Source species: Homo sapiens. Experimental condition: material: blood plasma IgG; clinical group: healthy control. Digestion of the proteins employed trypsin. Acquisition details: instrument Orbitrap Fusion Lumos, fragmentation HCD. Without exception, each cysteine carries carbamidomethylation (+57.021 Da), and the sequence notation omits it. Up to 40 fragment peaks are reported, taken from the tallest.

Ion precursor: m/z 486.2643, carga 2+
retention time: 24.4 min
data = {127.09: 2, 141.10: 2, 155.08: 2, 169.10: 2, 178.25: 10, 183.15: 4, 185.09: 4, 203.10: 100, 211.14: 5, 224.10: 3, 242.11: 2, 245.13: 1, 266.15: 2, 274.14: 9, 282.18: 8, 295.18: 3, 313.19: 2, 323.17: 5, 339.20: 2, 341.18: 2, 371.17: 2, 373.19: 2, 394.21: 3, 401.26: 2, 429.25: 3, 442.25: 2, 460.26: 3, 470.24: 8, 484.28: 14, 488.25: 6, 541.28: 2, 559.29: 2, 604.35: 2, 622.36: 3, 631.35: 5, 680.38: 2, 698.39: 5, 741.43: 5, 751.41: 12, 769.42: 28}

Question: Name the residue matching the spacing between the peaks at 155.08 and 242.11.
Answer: Gap: 87.03 | Match: serine (S) | Residue mass: 87.03

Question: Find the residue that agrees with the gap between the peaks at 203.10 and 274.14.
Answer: The match is alanine (A): gap 71.04, residue mass 71.04.

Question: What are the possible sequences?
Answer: GPSVFPLAPS
Chance of being right: 99%

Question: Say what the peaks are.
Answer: 203.10 -> y2; 274.14 -> y3; 484.28 -> y5; 631.35 -> y6; 155.08 -> b2; 242.11 -> b3; 341.18 -> b4; 488.25 -> b5; 698.39 -> b7; 769.42 -> b8; 185.09 -> y2-18; 224.10 -> b3-18; 323.17 -> b4-18; 470.24 -> b5-18; 680.38 -> b7-18; 751.41 -> b8-18; 127.09 -> a2; 313.19 -> a4; 460.26 -> a5; 741.43 -> a8; 141.10 -> internal AP-28; 169.10 -> internal AP; 183.15 -> internal PL-28; 211.14 -> internal PL; 245.13 -> internal FP; 282.18 -> internal PLA; 429.25 -> internal FPLA